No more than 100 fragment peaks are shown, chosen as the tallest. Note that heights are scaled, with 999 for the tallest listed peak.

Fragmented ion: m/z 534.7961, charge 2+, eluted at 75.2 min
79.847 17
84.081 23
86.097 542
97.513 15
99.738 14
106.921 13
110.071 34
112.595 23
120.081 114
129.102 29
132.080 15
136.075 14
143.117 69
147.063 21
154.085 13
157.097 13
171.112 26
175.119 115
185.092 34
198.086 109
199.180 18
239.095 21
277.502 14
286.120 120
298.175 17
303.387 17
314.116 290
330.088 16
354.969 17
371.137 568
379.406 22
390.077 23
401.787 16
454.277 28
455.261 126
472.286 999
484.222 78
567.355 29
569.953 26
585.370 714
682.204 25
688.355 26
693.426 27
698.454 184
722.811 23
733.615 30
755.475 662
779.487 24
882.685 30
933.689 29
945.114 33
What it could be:
1. C(+39.99)AVGLLPSIR (prob. 70%)
Explained peaks: 472.286 [y4], 585.370 [y5], 755.475 [y7], 371.137 [b4], 86.097 [immonium L/I], 314.116 [b3], 698.454 [y6], 455.261 [y4-NH3], 286.120 [a3], 175.119 [y1], 484.222 [b5], 143.117 [AV-CO internal], 185.092 [PS internal], 129.102 [VG-CO internal], 567.355 [y5-H2O], 454.277 [y4-H2O], 171.112 [AV internal], 298.175 [LPS internal], 157.097 [VG internal]

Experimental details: Species of origin: Schistosoma mansoni. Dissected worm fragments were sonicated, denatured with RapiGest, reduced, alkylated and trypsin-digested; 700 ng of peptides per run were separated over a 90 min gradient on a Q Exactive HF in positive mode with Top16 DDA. Experimental condition: material: esophageal fragment of adult worm; time: adult, 45 days after mouse infection. The sample was digested using trypsin. These spectra were measured on Q Exactive HF.